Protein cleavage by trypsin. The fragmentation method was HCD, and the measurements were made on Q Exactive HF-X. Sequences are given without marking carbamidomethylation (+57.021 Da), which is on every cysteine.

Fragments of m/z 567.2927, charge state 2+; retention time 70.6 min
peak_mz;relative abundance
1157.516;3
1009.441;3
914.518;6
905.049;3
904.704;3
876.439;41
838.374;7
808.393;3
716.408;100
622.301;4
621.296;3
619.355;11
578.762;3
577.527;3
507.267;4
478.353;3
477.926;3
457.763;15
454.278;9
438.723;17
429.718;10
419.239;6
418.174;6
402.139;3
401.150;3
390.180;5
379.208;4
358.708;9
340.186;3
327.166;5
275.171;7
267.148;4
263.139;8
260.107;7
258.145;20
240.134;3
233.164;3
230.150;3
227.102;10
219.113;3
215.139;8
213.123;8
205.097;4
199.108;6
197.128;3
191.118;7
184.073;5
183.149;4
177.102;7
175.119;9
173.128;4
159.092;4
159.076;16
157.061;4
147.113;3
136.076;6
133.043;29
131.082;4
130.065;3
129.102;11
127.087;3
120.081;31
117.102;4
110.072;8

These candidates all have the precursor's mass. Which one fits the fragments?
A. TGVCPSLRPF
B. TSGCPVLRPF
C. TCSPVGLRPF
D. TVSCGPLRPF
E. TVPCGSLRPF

Candidate A. Matched b and y ion counts: 10 for A, 2 for B, 2 for C, 2 for D and 3 for E.

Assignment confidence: firm
Annotated peaks: y2 at 263.139 | y3 at 419.239 | y5 at 619.355 | y6 at 716.408 | y6^2 at 358.708 | y7 at 876.439 | y7^2 at 438.723 | b2 at 159.076 | b3 at 258.145 | b4 at 418.174 | y7-H2O^2 at 429.718 | b3-H2O at 240.134 | a2 at 131.082 | a3 at 230.150 | a4 at 390.180 | VC internal at 260.107 | PSLR internal at 454.278 | immonium F at 120.081 | immonium C(cam) at 133.043